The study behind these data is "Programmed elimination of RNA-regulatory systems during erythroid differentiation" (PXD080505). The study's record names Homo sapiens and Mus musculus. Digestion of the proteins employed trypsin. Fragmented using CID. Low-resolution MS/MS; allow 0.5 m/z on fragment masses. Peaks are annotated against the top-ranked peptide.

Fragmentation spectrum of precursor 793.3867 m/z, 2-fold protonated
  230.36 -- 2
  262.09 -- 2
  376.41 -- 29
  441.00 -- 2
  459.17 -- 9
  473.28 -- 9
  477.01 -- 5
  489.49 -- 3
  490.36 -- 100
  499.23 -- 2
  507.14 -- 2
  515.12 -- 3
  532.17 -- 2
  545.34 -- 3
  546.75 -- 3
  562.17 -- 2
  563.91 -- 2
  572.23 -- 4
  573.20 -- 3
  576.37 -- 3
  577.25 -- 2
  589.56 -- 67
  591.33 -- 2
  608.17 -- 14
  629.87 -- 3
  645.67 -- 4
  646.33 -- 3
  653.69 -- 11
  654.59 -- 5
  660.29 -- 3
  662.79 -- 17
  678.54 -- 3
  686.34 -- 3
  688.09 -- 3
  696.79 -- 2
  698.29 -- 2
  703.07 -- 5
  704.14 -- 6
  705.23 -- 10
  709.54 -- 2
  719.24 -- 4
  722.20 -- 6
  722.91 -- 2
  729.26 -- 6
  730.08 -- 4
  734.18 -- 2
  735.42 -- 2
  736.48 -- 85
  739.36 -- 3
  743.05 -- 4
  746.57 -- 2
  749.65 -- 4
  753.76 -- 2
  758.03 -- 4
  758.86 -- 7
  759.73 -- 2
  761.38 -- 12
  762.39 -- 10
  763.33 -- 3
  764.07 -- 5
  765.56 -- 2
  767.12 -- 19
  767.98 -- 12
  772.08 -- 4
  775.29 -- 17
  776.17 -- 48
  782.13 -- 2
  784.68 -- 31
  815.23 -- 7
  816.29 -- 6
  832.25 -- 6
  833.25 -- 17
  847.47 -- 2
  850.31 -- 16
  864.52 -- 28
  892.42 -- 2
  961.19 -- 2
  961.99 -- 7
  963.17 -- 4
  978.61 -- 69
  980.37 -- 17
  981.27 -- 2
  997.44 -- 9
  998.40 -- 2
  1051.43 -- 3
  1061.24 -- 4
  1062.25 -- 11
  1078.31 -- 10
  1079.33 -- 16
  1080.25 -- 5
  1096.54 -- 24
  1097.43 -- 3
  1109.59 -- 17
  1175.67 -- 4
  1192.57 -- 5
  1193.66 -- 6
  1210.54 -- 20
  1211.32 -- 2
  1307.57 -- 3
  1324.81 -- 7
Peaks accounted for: b2+ (262.09) | y1+ (376.41) | b4-H2O+ (459.17) | y2-NH3+ (473.28) | y2+ (490.36) | y3+ (589.56) | b5+ (608.17) | y9++ (662.79) | b6-NH3+ (705.23) | b6+ (722.20) | y4+ (736.48) | precursor-H2O++ (784.68) | b7-H2O+ (832.25) | b7-NH3+ (833.25) | b7+ (850.31) | y5+ (864.52) | y6+ (978.61) | b8-NH3+ (980.37) | b8-NH3+ 13C (981.27) | b8+ (997.44) | b8+ 13C (998.40) | b9+ (1096.54) | b9+ 13C (1097.43) | y7+ (1109.59) | b10-H2O+ (1192.57) | b10+ (1210.54) | y9+ (1324.81)
Shortlist:
1) TC[Carbamidomethyl]NTMNQFVNK[TMT6plex] [0.99]
PTMs: carbamidomethylation on C2 and a TMT 6/10/11-plex tag on K11
Cleavages seen: 8 of 10
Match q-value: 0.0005
Precursor neutral mass: 1584.759 Da
Residues the ladder does not order: T1-C2, N3-T4